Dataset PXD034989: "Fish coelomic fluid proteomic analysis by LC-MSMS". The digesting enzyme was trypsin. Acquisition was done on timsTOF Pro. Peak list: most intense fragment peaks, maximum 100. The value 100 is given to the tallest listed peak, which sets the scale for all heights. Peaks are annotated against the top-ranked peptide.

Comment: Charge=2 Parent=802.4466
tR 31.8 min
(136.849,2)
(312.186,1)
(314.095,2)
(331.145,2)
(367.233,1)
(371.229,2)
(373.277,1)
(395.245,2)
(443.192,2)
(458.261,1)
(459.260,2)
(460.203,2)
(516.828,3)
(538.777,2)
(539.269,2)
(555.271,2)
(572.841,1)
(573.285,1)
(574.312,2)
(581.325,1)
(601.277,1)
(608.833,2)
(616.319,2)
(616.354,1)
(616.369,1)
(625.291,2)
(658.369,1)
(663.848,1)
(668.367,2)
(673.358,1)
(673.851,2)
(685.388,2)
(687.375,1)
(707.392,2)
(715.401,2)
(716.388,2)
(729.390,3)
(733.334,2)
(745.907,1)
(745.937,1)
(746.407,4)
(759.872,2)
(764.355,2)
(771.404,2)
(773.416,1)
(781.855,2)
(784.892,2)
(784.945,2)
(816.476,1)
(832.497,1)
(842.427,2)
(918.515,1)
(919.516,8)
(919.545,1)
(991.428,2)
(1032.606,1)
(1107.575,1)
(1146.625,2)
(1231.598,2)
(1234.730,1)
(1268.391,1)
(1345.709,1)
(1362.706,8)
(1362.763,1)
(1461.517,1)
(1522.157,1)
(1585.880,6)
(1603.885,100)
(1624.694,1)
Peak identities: 373.277 = y3; 616.369 = y5; 918.515 = y8; 1146.625 = y10; 1362.706 = y12; 745.907 = y13++; 371.229 = b3; 458.261 = b4; 573.285 = b5; 773.416 = b7; 1231.598 = b11; 616.319 = b11++; 729.390 = b13++; 608.833 = y11-NH3++; 1345.709 = y12-NH3; 673.358 = y12-NH3++; 555.271 = b5-H2O; 668.367 = b6-H2O; 842.427 = b8-H2O; 663.848 = b12-H2O++; 1603.885 = parent
Putative IDs:
#1 LKESDLSSKDQLLK, probability 0.99
PTMs: none
Molecular formula: C69H122N18O25
Theoretical neutral mass: 1602.8829 Da
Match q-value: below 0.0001
Protein match: Very low-density lipoprotein receptor-like (lrp13, A0A8C9ZWA4)
Residues: 912-925
Neutral mass: 1602.879 Da
Residues whose order the peaks leave open: S8-K9, D10-Q11